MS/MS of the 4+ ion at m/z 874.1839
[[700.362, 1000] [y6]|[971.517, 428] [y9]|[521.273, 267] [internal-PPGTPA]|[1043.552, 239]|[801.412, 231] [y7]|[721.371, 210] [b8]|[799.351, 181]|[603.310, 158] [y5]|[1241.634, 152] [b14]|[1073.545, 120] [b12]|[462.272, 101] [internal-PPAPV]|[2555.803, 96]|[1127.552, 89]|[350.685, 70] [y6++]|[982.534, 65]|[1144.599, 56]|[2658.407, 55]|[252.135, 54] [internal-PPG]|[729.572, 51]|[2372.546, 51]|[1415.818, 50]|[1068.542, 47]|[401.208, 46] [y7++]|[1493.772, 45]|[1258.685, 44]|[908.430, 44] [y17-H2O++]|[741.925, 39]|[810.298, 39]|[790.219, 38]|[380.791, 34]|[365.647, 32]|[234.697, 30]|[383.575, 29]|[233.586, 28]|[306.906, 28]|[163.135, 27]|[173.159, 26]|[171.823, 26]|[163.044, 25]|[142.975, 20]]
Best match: GAMPPAPVPPGTPAPPGPATM[Oxidation]MPDGTLGLTPPTTER
Estimated confidence: 30%
Runners-up: GAMPPAPVPPGTPAPPGPATMM[Oxidation]PDGTLGLTPPTTER (confidence 30%)
The doubt is over which residue is modified.
Measured neutral mass: 3492.706 Da

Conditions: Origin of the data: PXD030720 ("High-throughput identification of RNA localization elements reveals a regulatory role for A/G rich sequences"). The sample analysed here came from Mus musculus. The study identifies RNA sequence elements in mouse 3′ UTRs that direct transcripts to neurites, using a massively parallel reporter assay in neuronal cell lines. Proteins binding the identified localization elements were found by pull-down with desthiobiotinylated RNA probes from lysates of differentiated CAD or N2a cells, followed by LC-MS/MS. Recorded for this sample: material: RNA pull-down eluate from differentiated neuronal cell lysate; extract: desthiobiotinylated RNA affinity purification. Proteins were digested with trypsin. Mass spectrometer used: Q Exactive HF. The software merged each recognised isotope cluster into one peak at charge 1.